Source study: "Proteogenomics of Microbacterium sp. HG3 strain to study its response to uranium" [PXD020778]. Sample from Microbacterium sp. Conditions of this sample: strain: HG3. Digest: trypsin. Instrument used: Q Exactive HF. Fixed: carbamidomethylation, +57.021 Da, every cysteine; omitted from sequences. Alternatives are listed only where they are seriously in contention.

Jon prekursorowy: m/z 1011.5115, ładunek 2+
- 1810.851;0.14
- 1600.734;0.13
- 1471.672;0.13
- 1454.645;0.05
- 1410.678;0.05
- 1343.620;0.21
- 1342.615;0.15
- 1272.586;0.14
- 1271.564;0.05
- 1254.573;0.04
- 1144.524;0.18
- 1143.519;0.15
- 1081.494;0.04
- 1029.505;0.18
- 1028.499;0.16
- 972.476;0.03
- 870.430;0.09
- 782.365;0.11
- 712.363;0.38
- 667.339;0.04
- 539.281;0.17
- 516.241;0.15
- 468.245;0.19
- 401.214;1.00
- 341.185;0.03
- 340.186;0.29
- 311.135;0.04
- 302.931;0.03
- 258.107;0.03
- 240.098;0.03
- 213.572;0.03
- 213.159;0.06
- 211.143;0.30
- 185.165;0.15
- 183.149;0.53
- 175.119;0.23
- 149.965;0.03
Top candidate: LVPIEQAQDGTGTPVDPER, 98%
Calculated mass: 2021.0065 Da; Explained intensity: 83%; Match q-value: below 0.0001; Residues the ladder does not order: L1-V2, P3-Q6, G10-T11, G12-T13, P14-V15, P17-E18
Marked peaks:
| m/z | ion |
|---|---|
| 175.119 | y1 |
| 183.149 | internal-PI-CO |
| 185.165 | a2 |
| 211.143 | internal-PI |
| 213.159 | b2 |
| 240.098 | internal-EQ-H2O |
| 258.107 | internal-EQ |
| 340.186 | internal-PIE |
| 401.214 | y3 |
| 468.245 | internal-PIEQ |
| 516.241 | y4 |
| 539.281 | internal-PIEQA |
| 667.339 | internal-PIEQAQ |
| 712.363 | y6 |
| 870.430 | y8 |
| 1028.499 | y10 |
| 1029.505 | y10 iso1 |
| 1143.519 | y11 |
| 1144.524 | y11 iso1 |
| 1254.573 | y12-NH3 |
| 1271.564 | y12 |
| 1342.615 | y13 |
| 1343.620 | y13 iso1 |